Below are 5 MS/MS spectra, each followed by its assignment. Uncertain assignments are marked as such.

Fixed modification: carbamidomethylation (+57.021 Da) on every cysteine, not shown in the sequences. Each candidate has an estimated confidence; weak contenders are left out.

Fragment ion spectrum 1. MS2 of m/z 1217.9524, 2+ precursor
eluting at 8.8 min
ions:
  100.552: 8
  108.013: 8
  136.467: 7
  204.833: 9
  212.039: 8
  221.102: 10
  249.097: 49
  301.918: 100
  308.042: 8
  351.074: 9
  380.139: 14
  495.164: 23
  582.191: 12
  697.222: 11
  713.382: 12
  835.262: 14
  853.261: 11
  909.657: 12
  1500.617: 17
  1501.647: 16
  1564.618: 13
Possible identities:
  (-17.03)-QHMDSDSSPSSSSTYCNQM(+15.99)MR, probability 45%
  (-17.03)-QHMDSDSSPSSSSTYCNQMM(+15.99)R, probability 45%
Observed mass: 2433.890 Da
Peak assignments for the leading candidate:
  249.097 b2+
  495.164 b4+
  1500.617 y13-CH4SO+
  380.139 b3+
  1564.618 y13+
  582.191 b5+
  697.222 b6+
  221.102 a2+

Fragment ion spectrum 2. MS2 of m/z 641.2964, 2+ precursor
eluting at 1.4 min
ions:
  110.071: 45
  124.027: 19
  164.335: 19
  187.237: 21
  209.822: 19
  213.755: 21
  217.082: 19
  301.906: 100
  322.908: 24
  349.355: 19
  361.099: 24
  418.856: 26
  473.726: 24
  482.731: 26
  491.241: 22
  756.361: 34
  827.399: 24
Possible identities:
  SETHAAGHSQEK, probability 90%
Precursor mass error: +2.9 ppm
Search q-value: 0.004
Observed mass: 1280.578 Da
Peak assignments:
  110.071 imm(H)
  756.361 y7+
  482.731 y9++
  827.399 y8+
  473.726 y9-H2O++
  491.241 y4+
  217.082 b2+

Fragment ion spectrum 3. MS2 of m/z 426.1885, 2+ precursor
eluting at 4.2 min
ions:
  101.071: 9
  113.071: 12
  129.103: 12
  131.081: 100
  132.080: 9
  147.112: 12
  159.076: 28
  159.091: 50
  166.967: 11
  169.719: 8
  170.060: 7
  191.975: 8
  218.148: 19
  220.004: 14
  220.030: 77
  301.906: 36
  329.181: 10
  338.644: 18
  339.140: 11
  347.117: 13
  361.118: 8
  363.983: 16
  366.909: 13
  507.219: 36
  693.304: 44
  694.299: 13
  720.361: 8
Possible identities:
  SAWCEAK, probability 65%
Observed mass: 850.362 Da
Peak assignments:
  131.081 a2+
  159.091 imm(W)
  693.304 y5+
  507.219 y4+
  159.076 b2+
  218.148 y2+
  338.644 y5-NH3++
  347.117 internal WC
  147.112 y1+
  129.103 y1-H2O+
  329.181 y3-H2O+
  361.118 internal CEA

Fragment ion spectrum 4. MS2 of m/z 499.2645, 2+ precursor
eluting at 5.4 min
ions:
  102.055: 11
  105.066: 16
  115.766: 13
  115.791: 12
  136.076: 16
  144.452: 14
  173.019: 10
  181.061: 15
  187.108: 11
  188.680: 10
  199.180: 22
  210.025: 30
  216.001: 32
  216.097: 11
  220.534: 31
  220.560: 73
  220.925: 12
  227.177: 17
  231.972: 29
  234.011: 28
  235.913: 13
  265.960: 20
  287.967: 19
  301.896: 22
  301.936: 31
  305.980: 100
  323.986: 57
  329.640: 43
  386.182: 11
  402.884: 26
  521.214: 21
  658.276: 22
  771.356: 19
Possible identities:
  LLLHCEGR, probability 60%
Observed mass: 996.514 Da
Peak assignments:
  329.640 y5++
  658.276 y5+
  199.180 a2+
  521.214 y4+
  771.356 y6+
  227.177 b2+
  102.055 imm(E)
  386.182 y6++

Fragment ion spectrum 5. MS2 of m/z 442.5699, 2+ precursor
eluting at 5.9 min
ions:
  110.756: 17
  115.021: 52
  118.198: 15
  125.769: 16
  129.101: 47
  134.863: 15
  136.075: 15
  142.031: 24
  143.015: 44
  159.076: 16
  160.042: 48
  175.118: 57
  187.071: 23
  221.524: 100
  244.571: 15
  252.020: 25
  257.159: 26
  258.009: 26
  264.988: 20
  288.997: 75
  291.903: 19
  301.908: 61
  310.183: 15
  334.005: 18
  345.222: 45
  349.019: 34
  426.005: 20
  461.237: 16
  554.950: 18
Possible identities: unidentified
Observed mass: 883.125 Da

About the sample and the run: Sample source (organism): Homo sapiens. Enzymatic digestion was performed using trypsin. Fragmentation: HCD.